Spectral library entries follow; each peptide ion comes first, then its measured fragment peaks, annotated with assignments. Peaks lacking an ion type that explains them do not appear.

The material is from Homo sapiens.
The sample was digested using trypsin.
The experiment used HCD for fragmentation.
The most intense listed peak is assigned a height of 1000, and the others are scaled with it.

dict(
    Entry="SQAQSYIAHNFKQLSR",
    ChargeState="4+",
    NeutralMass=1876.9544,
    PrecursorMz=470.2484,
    mz=[110.072, 120.082, 136.077, 175.120, 181.109, 198.089, 199.073, 200.104, 209.105, 216.099, 223.109, 243.147, 251.104, 262.152, 269.126, 270.109, 287.137, 322.189, 323.148, 364.189, 375.237, 446.756, 485.287, 486.270, 503.296, 506.776, 515.287, 542.297, 550.805, 607.347, 631.393, 688.879, 732.396, 778.461, 787.913, 875.479, 892.505, 1029.564, 1100.602],
    intensity=[387, 256, 698, 534, 90, 192, 258, 448, 533, 846, 428, 114, 338, 277, 128, 119, 276, 123, 143, 155, 502, 149, 151, 203, 703, 145, 661, 95, 678, 407, 466, 185, 682, 580, 101, 216, 1000, 333, 245],
    label=["imm H", "imm F", "imm Y", "y1", "int(AH-CO)", "b2-H2O", "b2-NH3", "int(QA)", "int(AH)", "b2", "int(SY-CO)", "y4-H2O²⁺", "int(SY)", "y2", "b3-H2O", "b3-NH3", "b3", "int(IAH)", "int(AHN)", "int(SYI)", "y3", "y7²⁺", "y4-H2O", "y4-NH3", "y4", "y8-NH3²⁺", "y8²⁺", "y9-NH3²⁺", "y9²⁺", "y10²⁺", "y5", "y11²⁺", "y12²⁺", "y6", "y13-NH3²⁺", "y7-NH3", "y7", "y8", "y9"]
)
Estimated probability: 0.99

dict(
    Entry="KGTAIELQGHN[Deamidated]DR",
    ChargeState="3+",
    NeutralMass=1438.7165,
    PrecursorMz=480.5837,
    mz=[110.073, 169.100, 175.122, 186.126, 195.091, 212.106, 215.143, 230.118, 242.154, 243.137, 270.147, 271.623, 290.150, 300.134, 314.177, 358.216, 387.166, 405.179, 420.710, 471.301, 474.911, 485.232, 542.244, 572.345, 582.331, 599.264, 600.346, 656.330, 709.311, 710.301, 713.428, 727.324, 840.409, 898.505, 951.435, 969.444],
    intensity=[300, 58, 430, 50, 40, 297, 39, 52, 39, 44, 36, 47, 1000, 39, 41, 46, 51, 630, 43, 113, 52, 43, 187, 36, 42, 612, 365, 118, 37, 173, 177, 352, 263, 47, 66, 292],
    label=["imm H", "b2-NH3", "y1", "b2", "int(GH)", "int(GTA-H2O)", "int(IE-CO)", "int(GTA)", "int(LQ)", "int(IE)", "b3-NH3", "y4²⁺", "y2", "y5²⁺", "int(AIE)", "b4", "y3-H2O", "y3", "y7²⁺", "b5", "precursor-NH3³⁺", "y8²⁺", "y4", "a6", "b6-H2O", "y5", "b6", "y12²⁺", "y6-H2O", "y6-NH3", "b7", "y6", "y7", "b9", "y8-H2O", "y8"]
)
Estimated probability: 0.99

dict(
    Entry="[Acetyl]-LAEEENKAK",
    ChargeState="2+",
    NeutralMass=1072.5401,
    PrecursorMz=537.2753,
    mz=[128.107, 129.102, 130.086, 147.112, 199.144, 209.128, 218.150, 227.138, 243.145, 346.244, 356.179, 415.204, 424.211, 459.727, 460.285, 528.270, 589.328, 718.370, 829.404, 830.382, 847.412, 900.437, 918.448],
    intensity=[883, 168, 70, 143, 427, 264, 64, 312, 34, 37, 73, 51, 52, 97, 83, 431, 131, 330, 128, 39, 1000, 37, 713],
    label=["a1", "y1-H2O", "y1-NH3", "y1", "a2", "b2-H2O", "y2", "b2", "int(NK)", "y3", "b3", "y7-H2O²⁺", "y7²⁺", "y8²⁺", "y4", "precursor-H2O²⁺", "y5", "y6", "y7-H2O", "y7-NH3", "y7", "y8-H2O", "y8"]
)
Estimated probability: 0.99